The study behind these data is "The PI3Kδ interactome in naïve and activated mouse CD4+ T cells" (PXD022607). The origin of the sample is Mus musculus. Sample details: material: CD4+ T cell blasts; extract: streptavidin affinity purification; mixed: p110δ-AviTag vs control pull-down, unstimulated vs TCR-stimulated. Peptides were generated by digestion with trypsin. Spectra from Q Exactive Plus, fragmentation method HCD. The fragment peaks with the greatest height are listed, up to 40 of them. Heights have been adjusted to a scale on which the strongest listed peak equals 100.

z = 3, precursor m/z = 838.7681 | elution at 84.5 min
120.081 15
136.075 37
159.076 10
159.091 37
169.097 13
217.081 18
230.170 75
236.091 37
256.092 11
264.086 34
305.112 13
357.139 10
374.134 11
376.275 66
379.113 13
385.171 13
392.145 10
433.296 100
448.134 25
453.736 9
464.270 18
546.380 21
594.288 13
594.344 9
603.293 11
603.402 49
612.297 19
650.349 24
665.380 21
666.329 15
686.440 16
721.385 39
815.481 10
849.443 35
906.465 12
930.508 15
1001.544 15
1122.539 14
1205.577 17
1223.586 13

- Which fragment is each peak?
  120.08 is F immonium, 159.08 is int GT, 159.09 is W immonium, 217.08 is int TD, 230.17 is cleaved tag, 376.28 is y1, 433.30 is y2, 464.27 is b2, 546.38 is y3, 603.40 is y4, 650.35 is b3, 686.44 is y5-CH4SO, 721.39 is b4, 815.48 is y6-CH4SO, 849.44 is b5, 906.47 is b6, 930.51 is y7-CH4SO, 1001.54 is y8-CH4SO, 1122.54 is b8, 1205.58 is b9-H2O, 1223.59 is b9

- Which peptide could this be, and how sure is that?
  [TMT6plex]-FSWAQGTDTILADEM[Oxidation]GLGK[TMT6plex]
Posterior probability: 0.99

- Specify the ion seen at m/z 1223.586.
  The signal at m/z 1223.586 is annotated b9: the first 9 residues (FSWAQGTDT), charge 1+.

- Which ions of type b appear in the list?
  b2, b3, b4, b5, b6, b8 and b9.

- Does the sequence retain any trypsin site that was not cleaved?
  There are none.

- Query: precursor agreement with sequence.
  With a calculated m/z of 838.7699, the error comes to -2.1 ppm.